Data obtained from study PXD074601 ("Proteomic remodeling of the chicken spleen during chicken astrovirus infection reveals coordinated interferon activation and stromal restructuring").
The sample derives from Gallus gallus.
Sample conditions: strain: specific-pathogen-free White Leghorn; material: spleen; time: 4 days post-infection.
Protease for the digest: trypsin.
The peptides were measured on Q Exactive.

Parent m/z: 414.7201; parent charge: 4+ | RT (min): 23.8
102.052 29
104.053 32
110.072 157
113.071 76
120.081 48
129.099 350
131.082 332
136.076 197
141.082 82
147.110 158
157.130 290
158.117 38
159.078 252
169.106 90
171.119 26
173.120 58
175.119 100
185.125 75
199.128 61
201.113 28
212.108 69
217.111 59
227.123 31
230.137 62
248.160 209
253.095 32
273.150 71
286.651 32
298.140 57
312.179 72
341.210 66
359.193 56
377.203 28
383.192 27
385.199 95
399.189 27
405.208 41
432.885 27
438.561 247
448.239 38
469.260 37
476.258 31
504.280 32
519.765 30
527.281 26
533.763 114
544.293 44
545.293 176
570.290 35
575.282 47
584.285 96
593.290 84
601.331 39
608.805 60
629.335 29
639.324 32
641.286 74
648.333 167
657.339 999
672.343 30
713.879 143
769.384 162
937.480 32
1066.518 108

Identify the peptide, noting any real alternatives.
ASALPEREEKPAETK - 0.99

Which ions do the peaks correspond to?
131.08: a2, 147.11: y1, 159.08: b2, 248.16: y2, 273.15: y5^2, 298.14: internal-PAE, 359.19: y3-H2O, 377.20: y3, 399.19: internal-PAET, 438.56: y11^3, 448.24: y4, 476.26: y12^3, 527.28: y5-H2O, 544.29: y9^2, 545.29: y5, 608.81: y10^2, 641.29: internal-PEREE, 648.33: y11-H2O^2, 657.34: y11^2, 713.88: y12^2, 769.38: internal-PEREEK

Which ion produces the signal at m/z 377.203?
m/z 377.203 is labelled y3, which refers to the last 3 residues (ETK), charge 1+.

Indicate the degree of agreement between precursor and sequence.
The mass error is -0.8 ppm, as the calculated m/z is 414.7204.

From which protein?
LIM domain and actin binding 1 (LIMA1, A0A8V0ZRF8), residues 520 to 534.

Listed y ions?
y1, y2, y3, y4, y5, y9, y10, y11 and y12.